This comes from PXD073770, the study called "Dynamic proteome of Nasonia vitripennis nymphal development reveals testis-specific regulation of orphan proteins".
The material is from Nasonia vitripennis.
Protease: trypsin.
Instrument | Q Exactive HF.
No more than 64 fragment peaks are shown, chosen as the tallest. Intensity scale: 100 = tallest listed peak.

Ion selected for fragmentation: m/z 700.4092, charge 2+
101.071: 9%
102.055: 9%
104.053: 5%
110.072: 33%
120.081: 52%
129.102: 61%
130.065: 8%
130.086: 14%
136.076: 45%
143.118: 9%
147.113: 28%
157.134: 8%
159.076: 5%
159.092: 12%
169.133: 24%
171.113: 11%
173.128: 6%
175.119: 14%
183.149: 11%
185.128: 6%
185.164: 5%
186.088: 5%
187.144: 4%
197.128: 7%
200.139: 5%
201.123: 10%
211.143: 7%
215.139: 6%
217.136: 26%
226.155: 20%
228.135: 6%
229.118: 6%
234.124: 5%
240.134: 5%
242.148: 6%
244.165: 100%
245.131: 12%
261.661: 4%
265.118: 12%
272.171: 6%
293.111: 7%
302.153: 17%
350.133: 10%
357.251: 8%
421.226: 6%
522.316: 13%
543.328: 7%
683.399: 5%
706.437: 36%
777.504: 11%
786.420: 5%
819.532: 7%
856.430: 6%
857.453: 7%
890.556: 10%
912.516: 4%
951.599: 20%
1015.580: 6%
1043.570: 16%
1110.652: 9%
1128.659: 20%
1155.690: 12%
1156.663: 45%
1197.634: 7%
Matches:
1) LMGFPDRLLLPK (0.99)
Mods: none | Elemental formula: C66H110N16O15S | Calculated monoisotopic mass: 1398.8057 Da | Bond coverage: 6 of 11 | Protein: Uncharacterized protein (100118565, A0A7M6UW47) | Protein positions: 596-607 | Observed mass: 1398.804 Da | Order not shown by the fragments: L1-M2, P5-L9
Peak identities: y1 = 147.113, y2 = 244.165, y3 = 357.251, y8 = 951.599, y10 = 1155.690, b2 = 245.131, b3 = 302.153, b9 = 1043.570, b10 = 1156.663, y1-H2O = 129.102, y1-NH3 = 130.086, y2-H2O = 226.155, a2 = 217.136, a9 = 1015.580, a10 = 1128.659, M immonium = 104.053, F immonium = 120.081